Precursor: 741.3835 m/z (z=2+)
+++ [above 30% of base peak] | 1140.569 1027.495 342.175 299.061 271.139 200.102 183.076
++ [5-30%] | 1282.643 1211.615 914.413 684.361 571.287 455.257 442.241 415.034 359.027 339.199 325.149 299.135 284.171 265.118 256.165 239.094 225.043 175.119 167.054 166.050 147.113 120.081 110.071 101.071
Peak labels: 101.07 = immonium Q, 110.07 = immonium H, 147.11 = y1, 183.08 = b2-NH3, 200.10 = b2, 256.17 = int. AAI, 271.14 = b3, 284.17 = y2, 325.15 = b4-NH3, 342.18 = b4, 442.24 = y4, 455.26 = b5, 571.29 = y5, 684.36 = y6, 914.41 = y8, 1027.50 = y9, 1140.57 = y10, 1211.62 = y11, 1282.64 = y12
Rank 1: AQAAILDDLEGTHK 99%
Modifications: none; Formula: C63H104N18O23; Calculated mass: 1480.7522 Da; Precursor error: +0.2 ppm; Matched intensity: 78%; Neutral mass: 1480.752 Da

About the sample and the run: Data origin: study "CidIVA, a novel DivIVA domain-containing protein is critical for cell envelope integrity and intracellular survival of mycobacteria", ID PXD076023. Recorded for this sample: organism: Mycobacterium smegmatis; material: cell lysate immunoprecipitate; treatment: anti-FLAG pull-down; time: 12 h growth. Digestion protease: trypsin. How were the spectra acquired? On orbitrap, using HCD.